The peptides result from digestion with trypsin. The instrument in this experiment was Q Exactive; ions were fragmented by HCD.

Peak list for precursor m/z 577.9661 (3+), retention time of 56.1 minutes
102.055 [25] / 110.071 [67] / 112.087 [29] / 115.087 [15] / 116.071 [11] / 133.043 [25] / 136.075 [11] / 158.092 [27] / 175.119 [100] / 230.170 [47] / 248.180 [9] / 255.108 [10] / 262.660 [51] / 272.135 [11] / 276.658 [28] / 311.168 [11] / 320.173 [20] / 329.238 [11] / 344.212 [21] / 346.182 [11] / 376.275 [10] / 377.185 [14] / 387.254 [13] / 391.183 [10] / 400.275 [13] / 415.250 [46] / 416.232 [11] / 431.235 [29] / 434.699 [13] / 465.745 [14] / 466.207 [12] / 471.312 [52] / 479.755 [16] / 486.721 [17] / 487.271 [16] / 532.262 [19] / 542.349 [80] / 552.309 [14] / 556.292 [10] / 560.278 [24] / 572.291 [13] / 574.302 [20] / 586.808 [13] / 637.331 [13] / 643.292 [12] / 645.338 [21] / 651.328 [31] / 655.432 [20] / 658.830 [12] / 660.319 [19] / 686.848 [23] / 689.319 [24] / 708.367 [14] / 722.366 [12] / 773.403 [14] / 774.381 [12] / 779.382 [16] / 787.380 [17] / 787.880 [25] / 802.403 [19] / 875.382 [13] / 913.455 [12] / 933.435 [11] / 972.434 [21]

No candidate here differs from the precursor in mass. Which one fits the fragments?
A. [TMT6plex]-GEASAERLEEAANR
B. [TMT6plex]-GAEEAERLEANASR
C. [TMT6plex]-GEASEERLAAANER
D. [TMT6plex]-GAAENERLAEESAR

A, that is, [TMT6plex]-GEASAERLEEAANR. Tally of matched b and y ions: 18 for A, 3 for B, 8 for C and 2 for D.

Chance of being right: 0.99
Peak assignments:
imm E: 102.06
imm R-NH3: 112.09
y1-NH3+: 158.09
y1+: 175.12
whole tag: 230.17
y2-NH3+: 272.14
b2+: 416.23
y4+: 431.24
b7++: 465.75
y8++: 479.76
b3+: 487.27
b4-H2O+: 556.29
y5+: 560.28
prec-NH3+++: 572.29
b4+: 574.30
b9++: 586.81
b5+: 645.34
b10++: 651.33
y12++: 658.83
b11++: 686.85
y6+: 689.32
b12++: 722.37
b6+: 774.38
b13++: 779.38
y7+: 802.40
b7-NH3+: 913.46